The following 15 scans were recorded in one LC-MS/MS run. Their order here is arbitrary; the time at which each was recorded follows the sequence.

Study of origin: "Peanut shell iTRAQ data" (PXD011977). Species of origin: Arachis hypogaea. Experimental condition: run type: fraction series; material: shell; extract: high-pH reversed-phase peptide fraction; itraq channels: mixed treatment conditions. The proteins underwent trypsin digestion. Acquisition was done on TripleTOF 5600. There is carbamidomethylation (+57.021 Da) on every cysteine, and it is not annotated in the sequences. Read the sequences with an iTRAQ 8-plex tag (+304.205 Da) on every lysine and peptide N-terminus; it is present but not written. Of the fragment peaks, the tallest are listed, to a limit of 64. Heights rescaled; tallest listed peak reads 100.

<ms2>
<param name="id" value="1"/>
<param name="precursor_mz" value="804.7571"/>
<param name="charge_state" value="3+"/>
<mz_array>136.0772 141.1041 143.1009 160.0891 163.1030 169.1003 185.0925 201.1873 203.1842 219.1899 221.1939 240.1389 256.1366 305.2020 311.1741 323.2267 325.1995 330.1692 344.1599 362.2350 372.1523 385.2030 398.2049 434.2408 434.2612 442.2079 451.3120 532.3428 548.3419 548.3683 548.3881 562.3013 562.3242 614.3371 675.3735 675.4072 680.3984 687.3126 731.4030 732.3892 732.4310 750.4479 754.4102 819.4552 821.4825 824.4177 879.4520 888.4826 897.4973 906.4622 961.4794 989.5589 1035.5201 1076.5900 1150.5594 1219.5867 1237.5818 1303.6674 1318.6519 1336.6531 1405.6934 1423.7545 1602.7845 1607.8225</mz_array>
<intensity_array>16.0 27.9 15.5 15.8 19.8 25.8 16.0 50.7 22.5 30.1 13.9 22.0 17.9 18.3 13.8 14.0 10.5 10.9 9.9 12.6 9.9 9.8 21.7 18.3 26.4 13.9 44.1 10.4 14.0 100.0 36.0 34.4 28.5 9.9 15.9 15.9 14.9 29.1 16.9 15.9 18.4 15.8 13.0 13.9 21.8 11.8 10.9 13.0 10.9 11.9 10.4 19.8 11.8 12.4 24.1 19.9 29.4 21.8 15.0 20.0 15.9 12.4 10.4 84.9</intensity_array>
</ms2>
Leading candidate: EQLGSSEDSVSPAAAMPK
Chance of being right: 99%
What each peak is: y1 (451.3120), y2 (548.3683), y4 (750.4479), y5 (821.4825), y7 (989.5589), y8 (1076.5900), b1 (434.2612), b2 (562.3242), b3 (675.4072), b4 (732.4310), b5 (819.4552), b7 (1035.5201), b8 (1150.5594), b9 (1237.5818), b10 (1336.6531), b6-H2O (888.4826), b9-H2O (1219.5867), b10-H2O (1318.6519), b11-H2O (1405.6934), int(PAAAM) (442.2079)
RT (min): 16.7

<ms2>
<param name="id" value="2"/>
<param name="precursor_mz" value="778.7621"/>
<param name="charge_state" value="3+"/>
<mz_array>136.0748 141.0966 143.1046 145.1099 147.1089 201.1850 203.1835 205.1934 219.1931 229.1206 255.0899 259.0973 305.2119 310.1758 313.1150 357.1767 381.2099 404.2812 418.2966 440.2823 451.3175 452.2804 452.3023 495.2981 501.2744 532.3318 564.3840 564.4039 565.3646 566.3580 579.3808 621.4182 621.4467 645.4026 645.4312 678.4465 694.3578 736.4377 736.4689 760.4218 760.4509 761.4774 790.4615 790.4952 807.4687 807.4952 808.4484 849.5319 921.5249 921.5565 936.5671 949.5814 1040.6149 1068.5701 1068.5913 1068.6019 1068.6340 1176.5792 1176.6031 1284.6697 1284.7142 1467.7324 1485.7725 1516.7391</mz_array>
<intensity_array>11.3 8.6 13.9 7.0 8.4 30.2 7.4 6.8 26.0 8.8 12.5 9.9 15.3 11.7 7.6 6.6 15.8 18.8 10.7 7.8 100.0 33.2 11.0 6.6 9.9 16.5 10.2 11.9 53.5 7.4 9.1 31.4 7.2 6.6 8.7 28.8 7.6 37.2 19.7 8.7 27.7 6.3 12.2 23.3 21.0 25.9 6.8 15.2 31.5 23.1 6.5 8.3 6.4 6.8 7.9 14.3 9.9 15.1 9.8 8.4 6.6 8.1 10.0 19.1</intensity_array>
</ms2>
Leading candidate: FILENFSENSLDGLK
Chance of being right: 99%
What each peak is: y1 (451.3175), y2 (564.4039), y3 (621.4182), y4 (736.4377), y5 (849.5319), y6 (936.5671), b1 (452.2804), b2 (565.3646), b3 (678.4465), b4 (807.4952), b5 (921.5249), b6 (1068.6019), b8 (1284.6697), b10 (1485.7725), b10-H2O (1467.7324), int(LEN) (357.1767), cleaved tag (305.2119)
RT (min): 49.0

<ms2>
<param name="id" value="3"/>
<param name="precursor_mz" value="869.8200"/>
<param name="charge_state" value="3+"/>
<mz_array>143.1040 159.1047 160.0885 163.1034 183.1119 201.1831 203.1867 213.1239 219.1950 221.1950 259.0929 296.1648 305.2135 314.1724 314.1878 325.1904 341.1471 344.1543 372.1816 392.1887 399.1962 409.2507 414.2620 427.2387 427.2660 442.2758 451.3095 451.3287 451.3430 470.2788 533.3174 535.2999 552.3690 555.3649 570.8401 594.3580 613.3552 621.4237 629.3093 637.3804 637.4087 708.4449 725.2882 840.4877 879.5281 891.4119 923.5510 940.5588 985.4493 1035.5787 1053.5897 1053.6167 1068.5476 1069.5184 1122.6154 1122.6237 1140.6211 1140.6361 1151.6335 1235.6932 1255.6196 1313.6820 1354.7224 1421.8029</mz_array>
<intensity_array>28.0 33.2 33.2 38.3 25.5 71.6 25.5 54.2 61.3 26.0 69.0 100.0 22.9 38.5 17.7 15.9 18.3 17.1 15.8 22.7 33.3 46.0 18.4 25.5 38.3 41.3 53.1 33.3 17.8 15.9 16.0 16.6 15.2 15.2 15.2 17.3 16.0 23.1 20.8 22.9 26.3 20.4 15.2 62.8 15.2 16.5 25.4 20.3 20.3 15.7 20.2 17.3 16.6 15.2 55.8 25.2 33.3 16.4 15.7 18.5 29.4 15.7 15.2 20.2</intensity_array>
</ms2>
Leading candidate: HIGIDVNSIVSEATTEWK
Chance of being right: 99%
What each peak is: y1 (451.3095), y2 (637.4087), y9 (1354.7224), b1 (442.2758), b2 (555.3649), b5 (840.4877), b6(2+) (470.2788), b7 (1053.5897), b8 (1140.6361), b3-H2O (594.3580), b7-H2O (1035.5787), b8-H2O (1122.6237), b9-H2O (1235.6932), b11-H2O (1421.8029), cleaved tag (305.2135)
RT (min): 46.3

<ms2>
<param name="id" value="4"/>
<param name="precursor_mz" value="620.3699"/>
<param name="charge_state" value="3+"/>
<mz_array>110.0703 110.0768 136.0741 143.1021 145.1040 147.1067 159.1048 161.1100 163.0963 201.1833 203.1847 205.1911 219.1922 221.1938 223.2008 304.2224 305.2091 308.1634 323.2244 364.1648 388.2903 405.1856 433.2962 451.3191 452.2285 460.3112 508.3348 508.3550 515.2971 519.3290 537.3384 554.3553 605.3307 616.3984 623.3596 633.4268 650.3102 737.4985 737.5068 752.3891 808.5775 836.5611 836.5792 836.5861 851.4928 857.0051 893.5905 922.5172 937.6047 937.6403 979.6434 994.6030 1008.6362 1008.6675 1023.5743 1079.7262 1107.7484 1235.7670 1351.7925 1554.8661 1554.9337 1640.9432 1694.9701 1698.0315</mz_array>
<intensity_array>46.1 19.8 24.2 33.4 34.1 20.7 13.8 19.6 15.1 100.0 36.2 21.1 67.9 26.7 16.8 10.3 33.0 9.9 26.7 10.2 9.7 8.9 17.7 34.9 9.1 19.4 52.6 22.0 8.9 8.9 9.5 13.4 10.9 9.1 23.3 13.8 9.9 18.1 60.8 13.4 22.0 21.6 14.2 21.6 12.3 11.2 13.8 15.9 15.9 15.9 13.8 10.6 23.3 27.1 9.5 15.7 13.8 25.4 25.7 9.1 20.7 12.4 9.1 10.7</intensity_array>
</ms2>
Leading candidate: KVTAVEDGK
Chance of being right: 99%
What each peak is: y1 (451.3191), y2 (508.3348), y3 (623.3596), y5 (851.4928), y6 (922.5172), y7 (1023.5743), b1 (737.5068), b2 (836.5792), b3 (937.6403), b4 (1008.6675), b5 (1107.7484), b7 (1351.7925), b3-H2O(2+) (460.3112), a2 (808.5775)
RT (min): 5.7

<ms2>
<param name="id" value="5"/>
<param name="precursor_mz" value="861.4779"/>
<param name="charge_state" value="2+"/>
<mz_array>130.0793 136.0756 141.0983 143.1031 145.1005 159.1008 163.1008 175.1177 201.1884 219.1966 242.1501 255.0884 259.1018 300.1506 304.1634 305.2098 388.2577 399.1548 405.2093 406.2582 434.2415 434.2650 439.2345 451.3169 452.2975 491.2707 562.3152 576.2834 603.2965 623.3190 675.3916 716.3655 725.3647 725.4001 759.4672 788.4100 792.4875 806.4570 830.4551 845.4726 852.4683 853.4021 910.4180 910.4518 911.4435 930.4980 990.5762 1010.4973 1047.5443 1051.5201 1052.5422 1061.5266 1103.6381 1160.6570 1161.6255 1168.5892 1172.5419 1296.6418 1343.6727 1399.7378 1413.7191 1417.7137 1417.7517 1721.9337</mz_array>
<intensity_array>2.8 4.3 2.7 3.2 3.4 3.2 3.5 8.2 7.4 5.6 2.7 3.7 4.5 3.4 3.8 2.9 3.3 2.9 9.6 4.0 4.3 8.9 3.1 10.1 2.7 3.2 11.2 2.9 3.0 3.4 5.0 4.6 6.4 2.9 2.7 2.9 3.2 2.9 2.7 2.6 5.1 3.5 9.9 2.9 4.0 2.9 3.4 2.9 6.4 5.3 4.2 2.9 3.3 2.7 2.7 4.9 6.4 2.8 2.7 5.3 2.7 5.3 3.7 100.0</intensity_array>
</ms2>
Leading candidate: EQIMALLVDTER
Chance of being right: 99%
What each peak is: y1 (175.1177), y2 (304.1634), y3 (405.2093), y7 (845.4726), y9 (1047.5443), y10 (1160.6570), b2 (562.3152), b3 (675.3916), b6 (990.5762), b7 (1103.6381), a1 (406.2582), precursor-H2O(2+) (852.4683), precursor (1721.9337)
RT (min): 48.7

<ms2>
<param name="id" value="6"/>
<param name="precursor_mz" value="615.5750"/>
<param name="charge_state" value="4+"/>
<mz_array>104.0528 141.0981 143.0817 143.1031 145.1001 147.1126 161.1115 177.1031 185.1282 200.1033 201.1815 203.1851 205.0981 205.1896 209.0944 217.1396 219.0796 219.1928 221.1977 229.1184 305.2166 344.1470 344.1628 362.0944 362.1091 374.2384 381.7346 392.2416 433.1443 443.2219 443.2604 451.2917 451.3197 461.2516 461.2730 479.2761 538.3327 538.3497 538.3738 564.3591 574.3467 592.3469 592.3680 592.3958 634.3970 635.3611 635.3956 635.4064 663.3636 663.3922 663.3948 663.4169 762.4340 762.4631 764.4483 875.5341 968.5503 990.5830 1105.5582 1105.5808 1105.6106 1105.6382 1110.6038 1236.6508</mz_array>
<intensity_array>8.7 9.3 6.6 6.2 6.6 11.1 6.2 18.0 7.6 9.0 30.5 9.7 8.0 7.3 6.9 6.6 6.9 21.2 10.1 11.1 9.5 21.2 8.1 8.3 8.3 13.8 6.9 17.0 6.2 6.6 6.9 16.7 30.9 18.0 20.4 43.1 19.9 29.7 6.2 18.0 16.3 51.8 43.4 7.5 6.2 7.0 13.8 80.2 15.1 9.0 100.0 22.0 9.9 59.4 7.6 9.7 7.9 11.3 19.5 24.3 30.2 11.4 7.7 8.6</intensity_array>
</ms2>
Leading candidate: SSLAVLDDMIAAGFEPSK
Chance of being right: 99%
What each peak is: y1 (451.3197), y2 (538.3497), y3 (635.4064), y4 (764.4483), y6 (968.5503), y8 (1110.6038), b1 (392.2416), b2 (479.2761), b3 (592.3680), b4 (663.3948), b5 (762.4631), b6 (875.5341), b7 (990.5830), b8 (1105.6106), b9 (1236.6508), b2-H2O (461.2730), b3-H2O (574.3467), a3 (564.3591), int(AA) (143.0817), int(GF-CO) (177.1031), int(LA) (185.1282), int(AAG) (200.1033), int(GF) (205.0981), int(LD) (229.1184), int(LDD) (344.1470), imm M (104.0528)
RT (min): 54.5

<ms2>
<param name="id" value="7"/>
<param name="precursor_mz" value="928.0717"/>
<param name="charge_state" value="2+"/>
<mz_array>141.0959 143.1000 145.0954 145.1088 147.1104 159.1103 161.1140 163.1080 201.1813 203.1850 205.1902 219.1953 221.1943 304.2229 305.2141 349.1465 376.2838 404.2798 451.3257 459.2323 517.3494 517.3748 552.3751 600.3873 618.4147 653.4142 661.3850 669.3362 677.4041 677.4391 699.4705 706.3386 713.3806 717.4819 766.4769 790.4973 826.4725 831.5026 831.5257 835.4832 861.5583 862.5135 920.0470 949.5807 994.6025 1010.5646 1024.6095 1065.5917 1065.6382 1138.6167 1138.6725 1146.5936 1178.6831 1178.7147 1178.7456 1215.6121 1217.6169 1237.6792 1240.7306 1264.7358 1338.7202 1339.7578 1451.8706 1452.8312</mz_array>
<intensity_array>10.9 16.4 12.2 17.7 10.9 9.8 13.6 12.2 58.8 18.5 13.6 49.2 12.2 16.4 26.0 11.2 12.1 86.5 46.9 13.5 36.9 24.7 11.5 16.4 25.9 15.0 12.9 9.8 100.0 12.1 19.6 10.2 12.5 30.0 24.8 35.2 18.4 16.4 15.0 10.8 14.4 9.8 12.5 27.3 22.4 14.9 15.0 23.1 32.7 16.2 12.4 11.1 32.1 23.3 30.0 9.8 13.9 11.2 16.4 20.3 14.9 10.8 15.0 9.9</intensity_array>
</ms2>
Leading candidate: VLTVNYALPEK
Chance of being right: 99%
What each peak is: y1 (451.3257), y3 (677.4041), y4 (790.4973), y6 (1024.6095), b1 (404.2798), b2 (517.3748), b3 (618.4147), b4 (717.4819), b5 (831.5257), b6 (994.6025), b7 (1065.6382), b8 (1178.7147), b4-H2O (699.4705), a1 (376.2838), cleaved tag (305.2141)
RT (min): 28.4

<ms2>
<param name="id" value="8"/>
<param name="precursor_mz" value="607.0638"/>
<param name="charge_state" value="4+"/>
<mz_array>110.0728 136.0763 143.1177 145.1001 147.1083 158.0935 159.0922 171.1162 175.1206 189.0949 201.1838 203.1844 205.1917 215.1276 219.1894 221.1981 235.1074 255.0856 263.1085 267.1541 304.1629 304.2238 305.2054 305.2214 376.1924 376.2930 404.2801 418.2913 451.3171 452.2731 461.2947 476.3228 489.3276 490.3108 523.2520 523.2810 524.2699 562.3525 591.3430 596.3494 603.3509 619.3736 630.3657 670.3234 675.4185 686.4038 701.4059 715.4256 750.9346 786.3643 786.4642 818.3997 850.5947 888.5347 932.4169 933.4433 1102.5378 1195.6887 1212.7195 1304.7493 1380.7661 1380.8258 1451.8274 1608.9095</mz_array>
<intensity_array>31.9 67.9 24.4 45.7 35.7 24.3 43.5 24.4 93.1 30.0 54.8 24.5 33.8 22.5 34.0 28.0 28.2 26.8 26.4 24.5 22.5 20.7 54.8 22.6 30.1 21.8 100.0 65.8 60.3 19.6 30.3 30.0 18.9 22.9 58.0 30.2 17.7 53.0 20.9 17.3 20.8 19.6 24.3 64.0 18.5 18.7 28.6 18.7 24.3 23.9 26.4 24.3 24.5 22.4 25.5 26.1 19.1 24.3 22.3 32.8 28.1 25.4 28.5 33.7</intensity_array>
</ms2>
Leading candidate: IKETDQGIDFFFSNR
Chance of being right: 99%
What each peak is: y1 (175.1206), y3 (376.1924), y4 (523.2520), y5 (670.3234), y7 (932.4169), y9 (1102.5378), b1 (418.2913), b2 (850.5947), b9 (1608.9095), y1-NH3 (158.0935)
RT (min): 37.7

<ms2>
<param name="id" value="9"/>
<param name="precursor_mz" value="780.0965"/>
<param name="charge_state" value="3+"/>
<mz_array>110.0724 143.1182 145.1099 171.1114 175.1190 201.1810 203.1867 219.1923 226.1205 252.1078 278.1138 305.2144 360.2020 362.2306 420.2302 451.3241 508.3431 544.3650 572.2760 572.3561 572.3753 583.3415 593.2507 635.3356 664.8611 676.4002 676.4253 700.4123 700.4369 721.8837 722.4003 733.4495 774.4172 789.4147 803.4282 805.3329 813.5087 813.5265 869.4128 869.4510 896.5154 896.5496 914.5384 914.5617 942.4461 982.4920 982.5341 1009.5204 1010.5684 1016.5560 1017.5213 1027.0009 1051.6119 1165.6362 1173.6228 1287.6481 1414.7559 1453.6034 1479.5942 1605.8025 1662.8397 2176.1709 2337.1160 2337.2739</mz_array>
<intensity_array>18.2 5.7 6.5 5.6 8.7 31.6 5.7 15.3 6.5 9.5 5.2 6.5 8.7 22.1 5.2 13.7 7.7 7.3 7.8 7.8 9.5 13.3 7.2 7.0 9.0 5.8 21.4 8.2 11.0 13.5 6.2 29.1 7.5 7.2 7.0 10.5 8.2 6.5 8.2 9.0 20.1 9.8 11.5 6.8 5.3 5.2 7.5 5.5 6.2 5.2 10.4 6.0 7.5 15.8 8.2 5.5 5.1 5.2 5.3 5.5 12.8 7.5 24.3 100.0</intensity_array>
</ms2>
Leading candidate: GPIQLTHNYNYGPAGK
Chance of being right: 99%
What each peak is: y1 (451.3241), y2 (508.3431), y4 (676.4253), y5 (733.4495), y6 (896.5154), y7 (1010.5684), y8 (1173.6228), y9 (1287.6481), b1 (362.2306), b3 (572.3753), b4 (700.4369), b5 (813.5087), b6 (914.5617), b7 (1051.6119), b8(2+) (583.3415), b9(2+) (664.8611), b10(2+) (721.8837), b11 (1605.8025), b11(2+) (803.4282), b12 (1662.8397), b6-H2O (896.5496), precursor-NH3(3+) (774.4172), int(GPA) (226.1205), imm H (110.0724), cleaved tag (305.2144)
RT (min): 16.5

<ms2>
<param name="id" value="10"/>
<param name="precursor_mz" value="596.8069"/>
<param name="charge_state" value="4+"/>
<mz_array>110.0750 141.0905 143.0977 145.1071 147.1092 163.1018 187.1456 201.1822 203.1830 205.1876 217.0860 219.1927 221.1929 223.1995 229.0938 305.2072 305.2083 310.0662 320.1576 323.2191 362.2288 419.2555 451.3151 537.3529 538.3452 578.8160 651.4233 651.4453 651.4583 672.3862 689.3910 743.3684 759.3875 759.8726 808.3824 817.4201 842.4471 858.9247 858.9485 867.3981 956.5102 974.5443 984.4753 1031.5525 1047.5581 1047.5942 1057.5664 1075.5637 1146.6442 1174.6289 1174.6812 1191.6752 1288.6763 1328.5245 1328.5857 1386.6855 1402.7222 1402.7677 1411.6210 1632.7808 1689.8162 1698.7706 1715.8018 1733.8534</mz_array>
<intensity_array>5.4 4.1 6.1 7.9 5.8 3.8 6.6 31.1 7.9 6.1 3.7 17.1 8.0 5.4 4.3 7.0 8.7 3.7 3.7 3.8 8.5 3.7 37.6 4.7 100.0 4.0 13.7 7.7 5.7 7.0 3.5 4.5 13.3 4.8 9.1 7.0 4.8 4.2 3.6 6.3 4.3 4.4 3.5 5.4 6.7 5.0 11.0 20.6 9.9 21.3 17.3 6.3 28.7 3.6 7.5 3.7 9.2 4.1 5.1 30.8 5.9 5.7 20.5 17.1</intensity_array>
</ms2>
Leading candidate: GGGGRPSTTVNNDDTLSK
Chance of being right: 99%
What each peak is: y1 (451.3151), y2 (538.3452), y3 (651.4233), b1 (362.2288), b2 (419.2555), b5 (689.3910), b8 (974.5443), b9 (1075.5637), b10 (1174.6289), b11 (1288.6763), b12 (1402.7222), b13(2+) (759.3875), b14 (1632.7808), b15 (1733.8534), b15(2+) (867.3981), b5-NH3 (672.3862), b8-H2O (956.5102), b9-H2O (1057.5664), b10-H2O(2+) (578.8160), b14-NH3(2+) (808.3824), b15-H2O (1715.8018), b15-NH3(2+) (858.9247), a10 (1146.6442), cleaved tag (305.2083)
RT (min): 5.8

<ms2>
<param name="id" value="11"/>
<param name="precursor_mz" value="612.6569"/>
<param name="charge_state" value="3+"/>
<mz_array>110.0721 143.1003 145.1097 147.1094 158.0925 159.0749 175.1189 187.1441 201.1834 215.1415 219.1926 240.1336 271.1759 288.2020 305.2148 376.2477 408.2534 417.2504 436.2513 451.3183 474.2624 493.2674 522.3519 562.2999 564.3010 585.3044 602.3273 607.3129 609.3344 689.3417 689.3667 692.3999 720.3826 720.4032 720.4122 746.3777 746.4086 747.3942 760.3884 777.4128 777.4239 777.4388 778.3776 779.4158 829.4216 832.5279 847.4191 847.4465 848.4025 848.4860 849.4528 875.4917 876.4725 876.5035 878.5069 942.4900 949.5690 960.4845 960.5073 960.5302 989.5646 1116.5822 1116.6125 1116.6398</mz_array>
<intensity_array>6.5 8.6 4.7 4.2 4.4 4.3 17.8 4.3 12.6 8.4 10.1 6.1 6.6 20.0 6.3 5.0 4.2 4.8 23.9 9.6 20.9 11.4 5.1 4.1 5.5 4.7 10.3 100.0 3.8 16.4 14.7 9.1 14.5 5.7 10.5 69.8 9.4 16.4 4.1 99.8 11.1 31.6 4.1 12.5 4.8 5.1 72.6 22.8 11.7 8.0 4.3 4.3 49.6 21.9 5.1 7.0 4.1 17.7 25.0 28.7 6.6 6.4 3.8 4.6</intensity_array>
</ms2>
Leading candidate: MGNIGVLTGSQGEIR
Chance of being right: 99%
What each peak is: y1 (175.1189), y2 (288.2020), y3 (417.2504), y4 (474.2624), y5 (602.3273), y6 (689.3667), y7 (746.3777), y8 (847.4191), y9 (960.5073), y11 (1116.6125), b1 (436.2513), b2 (493.2674), b3 (607.3129), b4 (720.4032), b5 (777.4239), b6 (876.5035), b7 (989.5646), y1-NH3 (158.0925), y2-NH3 (271.1759), y5-NH3 (585.3044), y8-H2O (829.4216), y9-H2O (942.4900), b5-NH3 (760.3884), a1 (408.2534), int(TG) (159.0749), cleaved tag (305.2148)
RT (min): 25.4

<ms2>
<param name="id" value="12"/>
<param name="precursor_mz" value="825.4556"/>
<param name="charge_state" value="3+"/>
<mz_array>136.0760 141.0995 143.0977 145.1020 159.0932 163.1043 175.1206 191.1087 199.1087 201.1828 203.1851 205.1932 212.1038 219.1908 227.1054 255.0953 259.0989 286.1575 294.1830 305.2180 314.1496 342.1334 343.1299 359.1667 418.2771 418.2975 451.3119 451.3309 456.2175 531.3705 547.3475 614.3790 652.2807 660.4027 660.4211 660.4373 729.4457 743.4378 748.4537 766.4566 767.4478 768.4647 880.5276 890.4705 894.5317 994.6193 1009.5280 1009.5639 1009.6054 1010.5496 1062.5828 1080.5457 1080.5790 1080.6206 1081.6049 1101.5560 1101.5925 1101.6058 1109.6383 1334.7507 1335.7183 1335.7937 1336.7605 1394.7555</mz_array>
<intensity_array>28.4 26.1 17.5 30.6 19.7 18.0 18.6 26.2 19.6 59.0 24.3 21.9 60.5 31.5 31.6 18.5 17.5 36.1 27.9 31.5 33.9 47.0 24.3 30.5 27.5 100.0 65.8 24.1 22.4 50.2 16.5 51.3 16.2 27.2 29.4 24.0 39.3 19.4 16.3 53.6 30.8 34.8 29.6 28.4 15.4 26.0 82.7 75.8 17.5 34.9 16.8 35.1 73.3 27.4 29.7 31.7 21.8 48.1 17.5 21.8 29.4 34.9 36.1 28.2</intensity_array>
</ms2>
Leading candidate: ILESFDAPPVPNFEYK
Chance of being right: 99%
What each peak is: y1 (451.3119), y2 (614.3790), y3 (743.4378), y6 (1101.5925), y9 (1394.7555), b1 (418.2975), b2 (531.3705), b3 (660.4211), b5 (894.5317), b6 (1009.5639), b7 (1080.5790), b4-H2O (729.4457), b7-H2O (1062.5828), imm Y (136.0760)
RT (min): 49.0

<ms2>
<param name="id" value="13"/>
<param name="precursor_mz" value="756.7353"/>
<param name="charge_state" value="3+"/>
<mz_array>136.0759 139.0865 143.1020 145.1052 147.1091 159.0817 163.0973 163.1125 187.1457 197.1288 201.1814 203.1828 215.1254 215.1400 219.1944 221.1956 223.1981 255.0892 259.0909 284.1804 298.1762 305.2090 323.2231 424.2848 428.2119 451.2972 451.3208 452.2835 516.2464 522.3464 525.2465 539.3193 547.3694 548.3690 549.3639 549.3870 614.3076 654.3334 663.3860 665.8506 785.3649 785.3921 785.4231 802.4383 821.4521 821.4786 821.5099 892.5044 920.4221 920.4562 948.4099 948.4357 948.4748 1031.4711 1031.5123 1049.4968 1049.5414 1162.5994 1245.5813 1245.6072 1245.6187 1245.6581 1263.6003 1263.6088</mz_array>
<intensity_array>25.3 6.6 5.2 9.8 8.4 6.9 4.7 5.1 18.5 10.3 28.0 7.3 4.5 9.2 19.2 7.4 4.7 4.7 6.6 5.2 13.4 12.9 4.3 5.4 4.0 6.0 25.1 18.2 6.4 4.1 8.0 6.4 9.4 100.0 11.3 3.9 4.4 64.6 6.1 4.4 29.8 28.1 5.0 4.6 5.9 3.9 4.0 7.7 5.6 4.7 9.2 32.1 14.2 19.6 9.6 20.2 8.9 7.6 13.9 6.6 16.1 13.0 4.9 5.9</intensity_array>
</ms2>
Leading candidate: FSDMYTLTIASADPK
Chance of being right: 99%
What each peak is: y1 (451.3208), y2 (548.3690), y3 (663.3860), y5 (821.4786), y6 (892.5044), b1 (452.2835), b2 (539.3193), b3 (654.3334), b4 (785.3921), b5 (948.4357), b6 (1049.4968), b8 (1263.6088), b6-H2O (1031.4711), b8-H2O (1245.6072), a1 (424.2848), a5 (920.4562), int(TL-CO) (187.1457), int(TL-H2O) (197.1288), int(TL) (215.1400), imm Y (136.0759)
RT (min): 40.2

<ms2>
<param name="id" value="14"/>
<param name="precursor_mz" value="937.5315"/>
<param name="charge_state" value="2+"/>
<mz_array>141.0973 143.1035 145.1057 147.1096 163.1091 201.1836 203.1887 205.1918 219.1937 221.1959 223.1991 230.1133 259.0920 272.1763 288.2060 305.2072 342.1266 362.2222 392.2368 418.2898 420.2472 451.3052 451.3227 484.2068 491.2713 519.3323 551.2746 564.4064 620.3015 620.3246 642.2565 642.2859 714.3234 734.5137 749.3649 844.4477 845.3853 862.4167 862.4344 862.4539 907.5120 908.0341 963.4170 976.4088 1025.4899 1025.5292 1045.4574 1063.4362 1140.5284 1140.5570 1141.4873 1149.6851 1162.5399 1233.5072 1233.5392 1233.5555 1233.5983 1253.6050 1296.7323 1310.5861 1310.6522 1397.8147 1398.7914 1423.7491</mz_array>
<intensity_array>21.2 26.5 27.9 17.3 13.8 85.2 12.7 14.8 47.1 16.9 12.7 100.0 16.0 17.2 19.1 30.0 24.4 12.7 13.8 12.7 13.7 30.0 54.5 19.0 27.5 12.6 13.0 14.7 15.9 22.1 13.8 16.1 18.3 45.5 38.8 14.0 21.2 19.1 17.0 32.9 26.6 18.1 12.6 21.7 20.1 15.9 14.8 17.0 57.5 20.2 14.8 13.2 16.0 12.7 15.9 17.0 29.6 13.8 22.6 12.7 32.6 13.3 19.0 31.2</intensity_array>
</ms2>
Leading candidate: GEEELYDLGLK
Chance of being right: 99%
What each peak is: y1 (451.3227), y2 (564.4064), y4 (734.5137), b2 (491.2713), b3 (620.3246), b4 (749.3649), b5 (862.4539), b6 (1025.5292), b7 (1140.5284), b9 (1310.6522), b10 (1423.7491), b5-H2O (844.4477)
RT (min): 30.6

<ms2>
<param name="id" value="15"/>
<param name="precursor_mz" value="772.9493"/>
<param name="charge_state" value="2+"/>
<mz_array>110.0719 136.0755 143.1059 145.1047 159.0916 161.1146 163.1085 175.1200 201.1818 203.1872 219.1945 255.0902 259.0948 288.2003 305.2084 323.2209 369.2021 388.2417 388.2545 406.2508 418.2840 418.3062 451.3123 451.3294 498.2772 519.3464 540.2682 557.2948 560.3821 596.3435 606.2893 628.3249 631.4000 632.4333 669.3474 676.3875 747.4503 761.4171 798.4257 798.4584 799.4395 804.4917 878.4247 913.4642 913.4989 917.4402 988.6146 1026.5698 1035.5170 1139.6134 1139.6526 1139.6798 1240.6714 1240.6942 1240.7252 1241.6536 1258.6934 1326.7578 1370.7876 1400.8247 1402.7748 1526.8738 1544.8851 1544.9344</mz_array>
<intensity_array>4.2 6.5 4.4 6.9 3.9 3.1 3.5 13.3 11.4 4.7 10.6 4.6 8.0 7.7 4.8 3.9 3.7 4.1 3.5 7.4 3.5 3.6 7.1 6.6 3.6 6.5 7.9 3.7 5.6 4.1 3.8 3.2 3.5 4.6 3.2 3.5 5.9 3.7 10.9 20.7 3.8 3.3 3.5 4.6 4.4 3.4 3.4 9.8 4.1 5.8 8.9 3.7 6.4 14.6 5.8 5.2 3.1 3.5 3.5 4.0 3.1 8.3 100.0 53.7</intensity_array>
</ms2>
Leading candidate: TILDGLAPLGDR
Chance of being right: 99%
What each peak is: y1 (175.1200), y5 (557.2948), y8 (798.4584), y9 (913.4642), y10 (1026.5698), y11 (1139.6526), b2 (519.3464), b3 (632.4333), b4 (747.4503), b5 (804.4917), b7 (988.6146), b11 (1370.7876), y5-NH3 (540.2682)
RT (min): 35.4